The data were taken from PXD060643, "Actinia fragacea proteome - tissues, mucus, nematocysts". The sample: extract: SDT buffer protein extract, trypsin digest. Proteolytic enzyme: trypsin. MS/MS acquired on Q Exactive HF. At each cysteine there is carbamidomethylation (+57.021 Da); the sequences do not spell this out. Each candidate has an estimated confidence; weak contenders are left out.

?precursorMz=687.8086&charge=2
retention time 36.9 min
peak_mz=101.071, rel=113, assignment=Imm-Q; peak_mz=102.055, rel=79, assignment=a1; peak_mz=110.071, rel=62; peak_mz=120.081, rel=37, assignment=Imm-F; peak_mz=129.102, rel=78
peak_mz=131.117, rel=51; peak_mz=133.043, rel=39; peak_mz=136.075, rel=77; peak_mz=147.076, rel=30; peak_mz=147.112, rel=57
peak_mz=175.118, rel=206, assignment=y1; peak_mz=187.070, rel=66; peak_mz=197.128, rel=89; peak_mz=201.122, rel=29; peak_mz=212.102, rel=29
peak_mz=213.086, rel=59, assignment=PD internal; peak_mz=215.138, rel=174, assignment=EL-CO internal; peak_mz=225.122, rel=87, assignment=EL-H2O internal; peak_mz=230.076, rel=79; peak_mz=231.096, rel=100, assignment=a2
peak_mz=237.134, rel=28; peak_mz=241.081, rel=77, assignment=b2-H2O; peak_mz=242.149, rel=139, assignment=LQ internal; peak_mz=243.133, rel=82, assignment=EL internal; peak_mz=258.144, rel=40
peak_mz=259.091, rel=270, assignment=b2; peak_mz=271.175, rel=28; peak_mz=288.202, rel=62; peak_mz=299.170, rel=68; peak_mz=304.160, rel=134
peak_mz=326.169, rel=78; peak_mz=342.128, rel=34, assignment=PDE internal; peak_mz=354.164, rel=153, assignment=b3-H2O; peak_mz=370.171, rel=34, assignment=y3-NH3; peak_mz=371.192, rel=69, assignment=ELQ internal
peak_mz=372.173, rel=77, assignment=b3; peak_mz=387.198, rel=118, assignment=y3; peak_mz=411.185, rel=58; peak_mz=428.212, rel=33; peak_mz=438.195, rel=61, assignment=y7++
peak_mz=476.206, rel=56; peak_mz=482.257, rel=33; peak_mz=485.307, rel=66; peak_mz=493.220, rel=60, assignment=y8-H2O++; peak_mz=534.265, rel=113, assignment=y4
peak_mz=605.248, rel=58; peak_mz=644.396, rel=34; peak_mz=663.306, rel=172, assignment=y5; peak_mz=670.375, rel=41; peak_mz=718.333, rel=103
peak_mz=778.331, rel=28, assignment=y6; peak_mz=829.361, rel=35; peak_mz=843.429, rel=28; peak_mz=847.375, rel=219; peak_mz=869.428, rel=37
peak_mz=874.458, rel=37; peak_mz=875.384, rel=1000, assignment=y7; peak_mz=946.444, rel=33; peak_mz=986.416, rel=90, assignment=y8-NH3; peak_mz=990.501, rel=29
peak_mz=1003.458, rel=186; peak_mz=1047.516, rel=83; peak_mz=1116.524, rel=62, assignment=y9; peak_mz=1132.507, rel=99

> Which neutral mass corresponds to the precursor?
1373.603 Da, obtained as 2 × (m/z − 1.00728).

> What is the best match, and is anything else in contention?
Q[Deamidated]ELQPDEFPDR, high

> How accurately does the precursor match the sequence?
Using the theoretical m/z of 687.8122, one obtains an error of -5.3 ppm.

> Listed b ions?
b2 and b3.

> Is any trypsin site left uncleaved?
None.

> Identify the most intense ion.
Peak m/z 875.384 -> y7: the last 7 residues (PDEFPDR), charge 1+.